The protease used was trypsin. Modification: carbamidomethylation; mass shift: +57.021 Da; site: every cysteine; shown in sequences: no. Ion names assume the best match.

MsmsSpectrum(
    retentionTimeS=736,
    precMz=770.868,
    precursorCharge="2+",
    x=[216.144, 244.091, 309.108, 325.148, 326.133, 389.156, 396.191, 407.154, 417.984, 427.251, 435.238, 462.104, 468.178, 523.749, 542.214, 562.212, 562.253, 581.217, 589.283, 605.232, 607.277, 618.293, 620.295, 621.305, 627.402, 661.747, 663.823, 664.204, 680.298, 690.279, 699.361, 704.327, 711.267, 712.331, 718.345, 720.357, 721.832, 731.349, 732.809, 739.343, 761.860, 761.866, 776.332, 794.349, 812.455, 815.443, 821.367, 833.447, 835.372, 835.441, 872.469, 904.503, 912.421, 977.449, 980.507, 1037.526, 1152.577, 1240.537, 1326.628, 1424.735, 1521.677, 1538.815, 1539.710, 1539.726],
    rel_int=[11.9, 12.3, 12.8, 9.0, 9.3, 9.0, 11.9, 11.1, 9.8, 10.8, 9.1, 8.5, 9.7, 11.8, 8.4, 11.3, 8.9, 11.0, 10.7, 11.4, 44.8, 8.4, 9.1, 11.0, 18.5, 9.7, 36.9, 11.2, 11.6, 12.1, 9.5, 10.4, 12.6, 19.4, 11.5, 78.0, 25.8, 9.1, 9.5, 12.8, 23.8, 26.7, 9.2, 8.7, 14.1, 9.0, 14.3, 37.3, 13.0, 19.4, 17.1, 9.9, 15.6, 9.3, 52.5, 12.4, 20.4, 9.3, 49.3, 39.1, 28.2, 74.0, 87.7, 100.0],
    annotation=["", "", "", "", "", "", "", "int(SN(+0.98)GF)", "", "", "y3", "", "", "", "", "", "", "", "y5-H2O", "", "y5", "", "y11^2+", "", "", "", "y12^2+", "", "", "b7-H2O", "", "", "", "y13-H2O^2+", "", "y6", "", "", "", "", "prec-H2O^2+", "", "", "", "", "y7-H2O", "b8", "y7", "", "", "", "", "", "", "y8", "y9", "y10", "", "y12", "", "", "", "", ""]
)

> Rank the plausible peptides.
VDSSN(+0.98)GFLIDGYPR
Assignment confidence: near certain, 98%